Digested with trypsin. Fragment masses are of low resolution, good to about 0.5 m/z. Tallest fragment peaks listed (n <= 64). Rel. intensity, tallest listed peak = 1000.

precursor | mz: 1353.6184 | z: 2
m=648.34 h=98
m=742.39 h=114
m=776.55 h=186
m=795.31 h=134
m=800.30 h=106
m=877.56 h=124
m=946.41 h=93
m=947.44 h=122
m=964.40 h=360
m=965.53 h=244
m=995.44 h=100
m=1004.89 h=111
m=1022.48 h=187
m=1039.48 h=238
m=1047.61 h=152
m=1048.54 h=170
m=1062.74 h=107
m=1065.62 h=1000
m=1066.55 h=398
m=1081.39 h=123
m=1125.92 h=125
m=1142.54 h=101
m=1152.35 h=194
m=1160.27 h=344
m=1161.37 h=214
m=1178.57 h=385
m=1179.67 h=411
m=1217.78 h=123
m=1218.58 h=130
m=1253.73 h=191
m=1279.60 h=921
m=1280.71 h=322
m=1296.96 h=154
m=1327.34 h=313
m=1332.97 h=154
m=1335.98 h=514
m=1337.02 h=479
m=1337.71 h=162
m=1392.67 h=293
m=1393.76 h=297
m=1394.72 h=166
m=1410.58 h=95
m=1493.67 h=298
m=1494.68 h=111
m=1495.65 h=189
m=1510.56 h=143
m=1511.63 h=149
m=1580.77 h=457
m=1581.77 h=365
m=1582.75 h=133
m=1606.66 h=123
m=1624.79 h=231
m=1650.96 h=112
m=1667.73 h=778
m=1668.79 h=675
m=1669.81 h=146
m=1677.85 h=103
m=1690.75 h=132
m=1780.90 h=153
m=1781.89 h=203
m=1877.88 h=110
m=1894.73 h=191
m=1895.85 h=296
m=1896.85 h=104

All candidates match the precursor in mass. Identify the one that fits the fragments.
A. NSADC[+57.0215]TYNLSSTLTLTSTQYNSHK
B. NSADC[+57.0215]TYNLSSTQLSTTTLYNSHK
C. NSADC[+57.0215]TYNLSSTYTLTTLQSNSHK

It's A: NSADC[+57.0215]TYNLSSTLTLTSTQYNSHK.

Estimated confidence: confident
Peak labels: 648.34 -> y5, 795.31 -> b7-NH3, 946.41 -> y8-H2O, 947.44 -> y8-NH3, 964.40 -> y8, 965.53 -> y8 13C, 1022.48 -> b9-NH3, 1039.48 -> b9, 1048.54 -> y9-NH3, 1065.62 -> y9, 1066.55 -> y9 13C, 1160.27 -> y20++, 1178.57 -> y10, 1217.78 -> y21++, 1279.60 -> y11, 1280.71 -> y11 13C, 1392.67 -> y12, 1393.76 -> y12 13C, 1410.58 -> b13-NH3, 1493.67 -> y13, 1494.68 -> y13 13C, 1510.56 -> b14-H2O, 1511.63 -> b14-NH3, 1580.77 -> y14, 1581.77 -> y14 13C, 1624.79 -> b15-NH3, 1667.73 -> y15, 1668.79 -> y15 13C, 1780.90 -> y16, 1781.89 -> y16 13C, 1877.88 -> y17-NH3